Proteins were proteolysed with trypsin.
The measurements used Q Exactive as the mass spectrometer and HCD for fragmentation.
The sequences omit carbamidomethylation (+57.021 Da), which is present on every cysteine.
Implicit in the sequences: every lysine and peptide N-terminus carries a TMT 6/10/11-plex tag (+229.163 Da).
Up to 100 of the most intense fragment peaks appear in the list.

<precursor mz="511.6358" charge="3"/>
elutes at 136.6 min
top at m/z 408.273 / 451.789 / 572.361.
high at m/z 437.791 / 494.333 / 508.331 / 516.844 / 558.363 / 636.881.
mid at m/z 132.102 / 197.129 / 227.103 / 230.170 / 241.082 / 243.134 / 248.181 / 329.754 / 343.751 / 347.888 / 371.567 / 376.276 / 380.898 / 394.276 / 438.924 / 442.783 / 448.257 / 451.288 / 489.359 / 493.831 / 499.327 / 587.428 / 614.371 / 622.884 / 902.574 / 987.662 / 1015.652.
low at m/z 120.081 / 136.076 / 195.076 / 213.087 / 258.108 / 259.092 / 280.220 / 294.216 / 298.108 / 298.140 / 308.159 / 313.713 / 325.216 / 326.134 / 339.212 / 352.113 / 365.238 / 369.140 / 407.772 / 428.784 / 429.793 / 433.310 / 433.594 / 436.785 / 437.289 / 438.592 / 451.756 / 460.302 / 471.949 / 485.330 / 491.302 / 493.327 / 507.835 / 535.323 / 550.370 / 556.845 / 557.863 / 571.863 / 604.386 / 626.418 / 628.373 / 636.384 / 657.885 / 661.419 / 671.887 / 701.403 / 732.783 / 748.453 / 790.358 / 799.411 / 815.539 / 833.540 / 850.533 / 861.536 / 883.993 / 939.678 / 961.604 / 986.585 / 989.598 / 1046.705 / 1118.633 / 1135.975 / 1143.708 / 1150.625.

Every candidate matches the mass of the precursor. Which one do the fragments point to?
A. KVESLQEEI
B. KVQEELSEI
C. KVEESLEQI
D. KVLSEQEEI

The peptide is KVESLQEEI (A).

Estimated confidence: very high
Fragment assignments:
y1	132.102
b1	587.428
b1^2	294.216
b2^2	343.751
b3	815.539
b3^2	408.273
b4	902.574
b4^2	451.789
b5	1015.652
b5^2	508.331
b6	1143.708
b6^2	572.361
b7^2	636.881
b8^2	701.403
y2-H2O	243.134
b4-H2O^2	442.783
b5-H2O^2	499.327
b7-NH3^2	628.373
a5	987.662
int(EE-H2O)	241.082
int(QE)	258.108
int(EE)	259.092
tag ion	230.170